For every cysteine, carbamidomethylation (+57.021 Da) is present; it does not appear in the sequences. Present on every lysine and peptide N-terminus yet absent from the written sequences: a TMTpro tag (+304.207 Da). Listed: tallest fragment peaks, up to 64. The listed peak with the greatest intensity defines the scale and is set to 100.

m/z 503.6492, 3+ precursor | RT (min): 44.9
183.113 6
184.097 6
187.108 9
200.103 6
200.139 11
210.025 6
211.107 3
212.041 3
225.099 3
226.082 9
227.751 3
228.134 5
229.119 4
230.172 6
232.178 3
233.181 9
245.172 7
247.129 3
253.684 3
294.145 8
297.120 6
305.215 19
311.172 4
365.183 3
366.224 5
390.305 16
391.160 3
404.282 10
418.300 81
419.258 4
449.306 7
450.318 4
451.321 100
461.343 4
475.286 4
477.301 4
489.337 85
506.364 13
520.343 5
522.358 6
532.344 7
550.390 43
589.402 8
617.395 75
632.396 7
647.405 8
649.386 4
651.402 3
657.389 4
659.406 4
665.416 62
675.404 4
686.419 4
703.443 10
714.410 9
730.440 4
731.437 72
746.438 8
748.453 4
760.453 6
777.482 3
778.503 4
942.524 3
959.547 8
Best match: LAQNIDVK
Probability: 99%
PTMs: only the fixed ones
Molecular formula: C55[13C]14H119N13[15N]4O19
Calculated mass: 1507.9219 Da
Precursor error: +2.5 ppm
Protein: Ubiquitin-associated and SH3 domain-containing protein B (UBASH3B, Q8TF42)
Position in protein: 230-237
Order not fixed by the main ion series: none
Peak assignments: 451.321 [y_1], 550.390 [y_2], 665.416 [y_3], 778.503 [y_4], 418.300 [b_1], 489.337 [b_2], 617.395 [b_3], 731.437 [b_4], 959.547 [b_6], 647.405 [y_3-H2O], 714.410 [b_4-NH3], 942.524 [b_6-NH3], 390.305 [a_1], 461.343 [a_2], 589.402 [a_3], 703.443 [a_4], 200.103 [internal AQ], 200.139 [internal NI-CO], 228.134 [internal NI], 229.119 [internal ID], 305.215 [cleaved tag]

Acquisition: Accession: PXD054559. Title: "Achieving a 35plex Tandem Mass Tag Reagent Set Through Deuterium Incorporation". The sample analysed here came from Homo sapiens. Sample details: material: cells. Digestion: trypsin. Fragmentation: HCD.